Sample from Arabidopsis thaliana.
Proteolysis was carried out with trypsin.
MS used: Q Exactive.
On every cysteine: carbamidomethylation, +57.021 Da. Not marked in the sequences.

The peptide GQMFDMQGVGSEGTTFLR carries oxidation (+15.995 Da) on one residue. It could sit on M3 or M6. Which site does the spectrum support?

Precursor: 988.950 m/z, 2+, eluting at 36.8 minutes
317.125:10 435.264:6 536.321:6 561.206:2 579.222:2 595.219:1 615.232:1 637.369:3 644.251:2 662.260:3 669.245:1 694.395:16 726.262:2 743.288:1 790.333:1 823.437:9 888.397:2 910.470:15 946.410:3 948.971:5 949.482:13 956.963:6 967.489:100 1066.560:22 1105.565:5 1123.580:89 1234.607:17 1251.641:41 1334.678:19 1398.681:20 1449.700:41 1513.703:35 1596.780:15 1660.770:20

GQMFDM(ox)QGVGSEGTTFLR, with M6 as the site. Looking at y(13) at 1398.681, y(14) at 1513.703 and y(15) at 1660.770, the match is with M6, not with M3.

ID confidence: very high, 99%
Peaks accounted for: y(9) at 967.489 | y(11) at 1123.580 | y(12) at 1251.641 | y(14)-CH4SO at 1449.700 | y(14) at 1513.703 | y(10) at 1066.560 | y(15) at 1660.770 | y(13) at 1398.681 | y(13)-CH4SO at 1334.678 | y(12)-NH3 at 1234.607 | y(6) at 694.395 | y(8) at 910.470 | y(15)-CH4SO at 1596.780 | y(9)-H2O at 949.482 | b(3) at 317.125 | y(7) at 823.437 | y(4) at 536.321 | y(11)-H2O at 1105.565 | b(6)-CH4SO at 662.260 | b(9)-CH4SO at 946.410 | y(5) at 637.369 | b(6) at 726.262 | b(5) at 579.222